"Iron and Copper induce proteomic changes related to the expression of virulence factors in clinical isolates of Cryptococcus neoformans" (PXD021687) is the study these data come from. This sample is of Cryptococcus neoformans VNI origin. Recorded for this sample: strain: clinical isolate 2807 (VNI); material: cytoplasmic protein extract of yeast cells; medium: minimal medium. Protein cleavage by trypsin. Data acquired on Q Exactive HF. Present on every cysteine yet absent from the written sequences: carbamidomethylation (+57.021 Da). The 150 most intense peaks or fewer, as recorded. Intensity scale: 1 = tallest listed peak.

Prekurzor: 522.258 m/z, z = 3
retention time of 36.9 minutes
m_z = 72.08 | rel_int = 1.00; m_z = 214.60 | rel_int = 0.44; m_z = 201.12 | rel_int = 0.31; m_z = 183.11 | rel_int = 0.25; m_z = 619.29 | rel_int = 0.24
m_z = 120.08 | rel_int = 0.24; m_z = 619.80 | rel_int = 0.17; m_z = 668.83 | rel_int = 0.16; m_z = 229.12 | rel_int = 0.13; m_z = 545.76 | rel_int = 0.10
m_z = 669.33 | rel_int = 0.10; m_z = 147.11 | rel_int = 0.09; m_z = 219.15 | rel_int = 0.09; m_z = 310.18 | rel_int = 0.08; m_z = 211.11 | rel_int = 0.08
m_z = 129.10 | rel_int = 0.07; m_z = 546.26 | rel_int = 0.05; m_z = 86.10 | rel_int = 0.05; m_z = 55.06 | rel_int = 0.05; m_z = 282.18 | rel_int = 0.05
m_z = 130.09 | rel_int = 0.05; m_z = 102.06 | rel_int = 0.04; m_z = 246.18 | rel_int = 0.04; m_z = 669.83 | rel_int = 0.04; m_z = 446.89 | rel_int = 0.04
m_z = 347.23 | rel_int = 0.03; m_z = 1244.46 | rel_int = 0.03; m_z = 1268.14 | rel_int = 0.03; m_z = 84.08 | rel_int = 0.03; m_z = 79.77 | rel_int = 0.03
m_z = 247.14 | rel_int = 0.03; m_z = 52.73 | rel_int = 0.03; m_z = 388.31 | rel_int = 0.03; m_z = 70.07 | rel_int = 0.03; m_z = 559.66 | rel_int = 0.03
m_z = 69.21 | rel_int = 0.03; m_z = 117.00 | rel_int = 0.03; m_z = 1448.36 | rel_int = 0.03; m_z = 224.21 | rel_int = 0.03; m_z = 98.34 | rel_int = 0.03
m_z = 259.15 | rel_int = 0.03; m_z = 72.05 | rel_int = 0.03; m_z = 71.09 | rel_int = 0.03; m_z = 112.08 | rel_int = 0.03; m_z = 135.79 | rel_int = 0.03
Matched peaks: 72.08 is Imm-V | 201.12 is a2 | 619.29 is y10++ | 120.08 is Imm-F | 619.80 is y10++ isotope | 668.83 is y11++ | 229.12 is b2 | 545.76 is y9++ | 669.33 is y11++ isotope | 147.11 is y1 | 219.15 is internal VF-CO | 310.18 is b3-H2O | 211.11 is b2-H2O | 129.10 is y1-H2O | 546.26 is y9++ isotope | 130.09 is y1-NH3 | 102.06 is a1 | 246.18 is y2 | 669.83 is y11++ 2nd isotope | 347.23 is y3 | 84.08 is Imm-K-NH3 | 247.14 is internal VF
Top hit: EVVFNNDRDETVK 0.99
Mods: none
Chemical formula: C66H105N19O25
Monoisotopic mass: 1563.7529 Da
Bonds covered: 6 of 12
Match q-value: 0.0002
Protein: 2-isopropylmalate synthase (CNAG_05496, J9VZR6)
Taxon: Cryptococcus neoformans
Neutral mass: 1563.752 Da